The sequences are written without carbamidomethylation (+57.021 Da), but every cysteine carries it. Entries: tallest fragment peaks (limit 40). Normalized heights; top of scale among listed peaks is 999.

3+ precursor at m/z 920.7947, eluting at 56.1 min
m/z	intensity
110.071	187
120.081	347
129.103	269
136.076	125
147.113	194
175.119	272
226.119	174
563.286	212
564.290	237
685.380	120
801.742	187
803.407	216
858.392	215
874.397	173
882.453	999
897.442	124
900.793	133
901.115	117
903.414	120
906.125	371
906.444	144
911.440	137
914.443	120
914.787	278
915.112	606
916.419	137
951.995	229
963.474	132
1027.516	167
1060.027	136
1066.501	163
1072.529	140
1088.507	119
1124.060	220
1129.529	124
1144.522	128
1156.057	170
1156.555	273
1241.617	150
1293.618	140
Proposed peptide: DLERQSEQQRETLAQLQQEFQR
Confidence in the match: strong, 90%
Alternative assignments: none
Chemical formula: C114H186N38O42 | Monoisotopic mass: 2759.3587 Da | Cleavages seen: 9 of 21 | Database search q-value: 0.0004 | Neutral mass: 2759.362 Da | Order not shown by the fragments: L2-E3, S6-E7, Q8-L16, Q18-E19, F20-Q21
Peak annotations: y1 at 175.119 | y15^2 at 951.995 | y17^2 at 1060.027 | y18^2 at 1124.060 | y19^3 at 801.742 | y21^3 at 882.453 | b7 at 858.392 | b16^2 at 963.474 | b17^2 at 1027.516 | b19^2 at 1156.057 | b21^2 at 1293.618 | precursor-H2O^3 at 914.787 | precursor-NH3^3 at 915.112 | immonium F at 120.081 | b19^2+i at 1156.555

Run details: Species listed for the study: Homo sapiens and Mus musculus. Enzyme used for proteolysis: trypsin. Fragmentation method: HCD.